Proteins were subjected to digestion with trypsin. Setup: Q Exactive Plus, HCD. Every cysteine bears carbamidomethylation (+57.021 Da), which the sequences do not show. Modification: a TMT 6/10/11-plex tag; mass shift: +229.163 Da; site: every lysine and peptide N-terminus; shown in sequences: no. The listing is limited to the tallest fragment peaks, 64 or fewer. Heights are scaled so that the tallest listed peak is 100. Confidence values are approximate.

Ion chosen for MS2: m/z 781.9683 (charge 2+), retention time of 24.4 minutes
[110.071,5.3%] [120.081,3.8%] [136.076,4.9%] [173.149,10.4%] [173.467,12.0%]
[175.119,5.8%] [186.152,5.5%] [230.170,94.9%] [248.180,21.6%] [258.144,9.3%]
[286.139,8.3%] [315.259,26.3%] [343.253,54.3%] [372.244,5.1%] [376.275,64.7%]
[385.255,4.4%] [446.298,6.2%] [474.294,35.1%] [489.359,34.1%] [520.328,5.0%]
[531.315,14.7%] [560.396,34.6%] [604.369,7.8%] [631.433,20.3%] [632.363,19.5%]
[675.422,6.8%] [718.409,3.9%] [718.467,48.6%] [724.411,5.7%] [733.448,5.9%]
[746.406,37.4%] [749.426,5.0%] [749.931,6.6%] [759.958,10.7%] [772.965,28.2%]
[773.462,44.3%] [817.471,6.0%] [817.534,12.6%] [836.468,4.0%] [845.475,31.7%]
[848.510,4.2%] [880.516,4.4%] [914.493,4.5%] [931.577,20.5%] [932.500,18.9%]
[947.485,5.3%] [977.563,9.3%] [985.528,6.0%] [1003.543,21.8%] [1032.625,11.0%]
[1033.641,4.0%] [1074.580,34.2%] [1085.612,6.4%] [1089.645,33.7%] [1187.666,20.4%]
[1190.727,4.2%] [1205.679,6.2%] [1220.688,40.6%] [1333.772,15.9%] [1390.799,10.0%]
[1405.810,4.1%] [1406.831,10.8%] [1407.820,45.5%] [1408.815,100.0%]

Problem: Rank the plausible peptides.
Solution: LMGTNVSAALK - firm, 99%

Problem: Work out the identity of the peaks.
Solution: 230.170 cleaved tag, 258.144 int VSA, 315.259 a1, 343.253 b1, 376.275 y1, 446.298 a2, 474.294 b2, 489.359 y2, 531.315 b3, 560.396 y3, 604.369 a4, 631.433 y4, 632.363 b4, 718.409 a5, 718.467 y5, 746.406 b5, 772.965 p-H2O++, 773.462 p-NH3++, 817.534 y6, 845.475 b6, 914.493 b7-H2O, 931.577 y7, 932.500 b7, 985.528 b8-H2O, 1003.543 b8, 1032.625 y8, 1074.580 b9, 1089.645 y9, 1187.666 b10, 1220.688 y10